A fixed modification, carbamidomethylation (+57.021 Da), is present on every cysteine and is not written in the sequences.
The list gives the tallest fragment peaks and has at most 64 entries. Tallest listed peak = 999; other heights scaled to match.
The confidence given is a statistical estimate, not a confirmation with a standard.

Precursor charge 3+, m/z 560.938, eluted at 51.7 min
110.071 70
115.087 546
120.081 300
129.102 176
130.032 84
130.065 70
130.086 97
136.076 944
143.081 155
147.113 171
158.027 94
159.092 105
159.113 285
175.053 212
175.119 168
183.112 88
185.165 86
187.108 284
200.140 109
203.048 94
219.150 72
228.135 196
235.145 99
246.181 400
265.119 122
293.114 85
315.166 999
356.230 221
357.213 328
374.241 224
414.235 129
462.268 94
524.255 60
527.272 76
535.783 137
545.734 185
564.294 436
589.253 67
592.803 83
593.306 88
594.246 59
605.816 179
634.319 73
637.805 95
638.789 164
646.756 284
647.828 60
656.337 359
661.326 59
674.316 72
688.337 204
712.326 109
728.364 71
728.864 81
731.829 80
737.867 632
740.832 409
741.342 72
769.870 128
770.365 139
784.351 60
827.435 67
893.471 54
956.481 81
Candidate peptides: {"(+43.01)-VYTM(+15.99)GPPREELSSR": "probable"}
Modifications: carbamylation on the N-terminus and oxidation on M4; Elemental formula: C70H113N21O25S; Monoisotopic mass: 1679.7937 Da; Backbone bonds with an ion: 7 of 13; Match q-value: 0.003; Precursor neutral mass: 1679.792 Da; Order taken from the database: P6-E10, L11-S13
Peaks accounted for: {"115.087": "a1", "136.076": "immonium Y", "143.081": "b1", "175.119": "y1", "462.268": "y4", "527.272": "y9-NH3 2+", "535.783": "y9 2+", "564.294": "y10 2+", "605.816": "y11-CH4SO 2+", "637.805": "y11 2+", "656.337": "y12-CH4SO 2+", "688.337": "y12 2+", "737.867": "y13-CH4SO 2+", "769.870": "y13 2+", "956.481": "y8-NH3"}

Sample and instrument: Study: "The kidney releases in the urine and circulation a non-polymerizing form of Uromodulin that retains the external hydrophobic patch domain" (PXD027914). The sample was obtained from Homo sapiens. Sample conditions: material: urine; method: Orbitrap Exploris 480, FAIMS 3 compensation voltages, 180 min gradient. The proteins had been digested by trypsin. Spectra were acquired by HCD fragmentation.